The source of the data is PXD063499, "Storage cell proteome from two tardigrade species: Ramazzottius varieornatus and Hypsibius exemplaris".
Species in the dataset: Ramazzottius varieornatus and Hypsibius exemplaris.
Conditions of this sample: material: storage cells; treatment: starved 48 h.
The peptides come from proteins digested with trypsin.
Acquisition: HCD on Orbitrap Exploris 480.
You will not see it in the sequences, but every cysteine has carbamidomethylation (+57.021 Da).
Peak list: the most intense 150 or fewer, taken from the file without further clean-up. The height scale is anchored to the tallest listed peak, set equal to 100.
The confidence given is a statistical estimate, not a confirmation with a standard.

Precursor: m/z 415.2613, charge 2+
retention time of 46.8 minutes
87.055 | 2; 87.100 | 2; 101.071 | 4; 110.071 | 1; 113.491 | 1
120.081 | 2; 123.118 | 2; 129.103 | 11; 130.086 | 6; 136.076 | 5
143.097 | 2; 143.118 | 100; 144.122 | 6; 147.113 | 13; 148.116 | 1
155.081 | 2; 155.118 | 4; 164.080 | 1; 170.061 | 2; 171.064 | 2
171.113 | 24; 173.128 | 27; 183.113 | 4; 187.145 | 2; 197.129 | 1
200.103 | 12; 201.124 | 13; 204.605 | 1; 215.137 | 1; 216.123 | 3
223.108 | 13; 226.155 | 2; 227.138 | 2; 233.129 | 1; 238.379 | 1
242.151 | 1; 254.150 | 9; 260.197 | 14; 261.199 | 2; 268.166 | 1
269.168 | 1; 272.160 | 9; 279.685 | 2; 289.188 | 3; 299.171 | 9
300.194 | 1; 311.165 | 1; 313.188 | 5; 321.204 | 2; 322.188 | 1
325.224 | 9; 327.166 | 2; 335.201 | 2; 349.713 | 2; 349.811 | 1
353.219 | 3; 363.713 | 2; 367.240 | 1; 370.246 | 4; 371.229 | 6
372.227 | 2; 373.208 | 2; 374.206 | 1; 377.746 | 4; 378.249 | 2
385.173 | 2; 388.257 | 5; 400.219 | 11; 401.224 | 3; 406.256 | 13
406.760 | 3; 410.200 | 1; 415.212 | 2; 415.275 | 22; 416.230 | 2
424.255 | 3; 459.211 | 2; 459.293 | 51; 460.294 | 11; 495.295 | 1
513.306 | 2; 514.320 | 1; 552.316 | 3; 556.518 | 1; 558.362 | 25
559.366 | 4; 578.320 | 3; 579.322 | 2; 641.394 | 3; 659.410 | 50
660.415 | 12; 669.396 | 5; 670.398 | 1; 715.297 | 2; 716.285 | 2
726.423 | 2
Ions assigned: 147.113 is y1; 260.197 is y2; 388.257 is y3; 459.293 is y4; 558.362 is y5; 279.685 is y5^2+; 659.410 is y6; 171.113 is b2; 272.160 is b3; 371.229 is b4; 129.103 is y1-H2O; 130.086 is y1-NH3; 370.246 is y3-H2O; 641.394 is y6-H2O; 321.204 is y6-H2O^2+; 377.746 is y7-H2O^2+; 254.150 is b3-H2O; 353.219 is b4-H2O; 424.255 is b5-H2O; 552.316 is b6-H2O; 143.118 is a2; 406.256 is prec-H2O^2+; 173.128 is internal TV-CO; 183.113 is internal TV-H2O; 200.103 is internal AQ; 201.124 is internal TV; 242.151 is internal QI; 299.171 is internal VAQ; 313.188 is internal AQI; 400.219 is internal TVAQ; 101.071 is immonium Q; 144.122 is a2 13C; 148.116 is y1 13C; 261.199 is y2 13C; 378.249 is y7-H2O^2+ 13C; 401.224 is internal TVAQ 13C; 406.760 is prec-H2O^2+ 13C; 460.294 is y4 13C; 559.366 is y5 13C; 660.415 is y6 13C
Candidate: GLTVAQIK [secure]
Modifications: none
Theoretical neutral mass: 828.5069 Da
Precursor error: +1.4 ppm
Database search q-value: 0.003
Protein match: serine--tRNA ligase (RvY_18609-1, A0A1D1WBH1)
Position in protein: 100-107
Order not fixed by the main ion series: G1-L2